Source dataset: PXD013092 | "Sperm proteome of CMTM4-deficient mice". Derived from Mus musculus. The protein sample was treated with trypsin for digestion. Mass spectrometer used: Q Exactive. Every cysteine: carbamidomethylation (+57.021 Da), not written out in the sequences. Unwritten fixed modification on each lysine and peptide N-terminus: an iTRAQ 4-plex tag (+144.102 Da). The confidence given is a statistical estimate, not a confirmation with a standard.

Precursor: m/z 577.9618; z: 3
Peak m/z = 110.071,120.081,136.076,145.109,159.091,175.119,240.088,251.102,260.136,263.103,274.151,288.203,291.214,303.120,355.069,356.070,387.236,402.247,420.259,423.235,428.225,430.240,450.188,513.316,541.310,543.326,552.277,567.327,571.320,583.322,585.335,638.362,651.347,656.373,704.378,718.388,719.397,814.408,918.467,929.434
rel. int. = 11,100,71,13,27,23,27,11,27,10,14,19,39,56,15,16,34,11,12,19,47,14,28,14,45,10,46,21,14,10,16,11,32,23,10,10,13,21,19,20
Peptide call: ELPTAFDYVEFTR
Probability: 0.99
Alternatives: none found
Modified residues: only the fixed ones
Formula: C78[13C]3H118N17[15N]O24
Monoisotopic mass: 1730.8637 Da
Error: -0.1 ppm
Intensity explained: 50%
Backbone bonds with an ion: 10 of 12
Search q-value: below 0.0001
Organism: Mus musculus
Precursor neutral mass: 1730.864 Da
Ions assigned:
imm F	120.081
imm Y	136.076
y4	552.277
b2	387.236
y5	651.347
y1	175.119
b5	656.373
y6	814.408
b4-18	567.327
y7	929.434
b7	918.467
y3	423.235
b4	585.335
b1	274.151
tag ion	145.109
b5-18	638.362
int. FD	263.103